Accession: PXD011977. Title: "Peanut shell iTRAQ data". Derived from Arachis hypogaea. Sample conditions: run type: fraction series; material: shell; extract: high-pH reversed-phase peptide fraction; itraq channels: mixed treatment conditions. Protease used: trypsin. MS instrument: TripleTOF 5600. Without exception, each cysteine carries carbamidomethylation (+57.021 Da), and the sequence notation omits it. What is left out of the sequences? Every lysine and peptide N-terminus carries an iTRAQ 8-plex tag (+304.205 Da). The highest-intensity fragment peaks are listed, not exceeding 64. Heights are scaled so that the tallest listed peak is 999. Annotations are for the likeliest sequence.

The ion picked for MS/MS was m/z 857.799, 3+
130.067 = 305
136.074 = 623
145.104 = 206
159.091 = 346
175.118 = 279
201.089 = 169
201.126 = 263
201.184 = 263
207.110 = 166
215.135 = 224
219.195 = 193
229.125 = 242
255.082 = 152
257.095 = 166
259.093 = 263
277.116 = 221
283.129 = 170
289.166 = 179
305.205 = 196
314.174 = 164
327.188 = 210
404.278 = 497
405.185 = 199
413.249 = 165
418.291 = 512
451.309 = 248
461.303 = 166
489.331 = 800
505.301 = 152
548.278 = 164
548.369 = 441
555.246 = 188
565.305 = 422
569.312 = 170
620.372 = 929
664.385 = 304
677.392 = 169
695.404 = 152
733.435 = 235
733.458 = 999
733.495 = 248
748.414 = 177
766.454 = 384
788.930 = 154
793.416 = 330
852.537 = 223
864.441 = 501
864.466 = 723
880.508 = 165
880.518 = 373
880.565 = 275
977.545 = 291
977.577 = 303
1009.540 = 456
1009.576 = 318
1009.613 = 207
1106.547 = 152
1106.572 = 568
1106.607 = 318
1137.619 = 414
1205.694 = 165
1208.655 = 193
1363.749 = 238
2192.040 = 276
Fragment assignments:
* 136.074 = Y immonium
* 175.118 = y1
* 277.116 = int(FE)
* 289.166 = y2
* 418.291 = b1
* 489.331 = b2
* 548.278 = y4-17
* 565.305 = y4
* 620.372 = b3
* 664.385 = y5
* 733.458 = b4
* 793.416 = y6
* 864.466 = y7
* 880.518 = b5
* 977.545 = y8
* 1009.576 = b6
* 1106.572 = y9
* 1137.619 = b7
* 1208.655 = b8
* 1363.749 = y12
Possible identities:
* LAMLFEQAGTVEIAEVIYNR	secure, 99%
Modifications: only the fixed ones
Formula: C109[13C]7H187N28[15N]O34S
Residues the ladder does not order: G9-V11, I17-Y18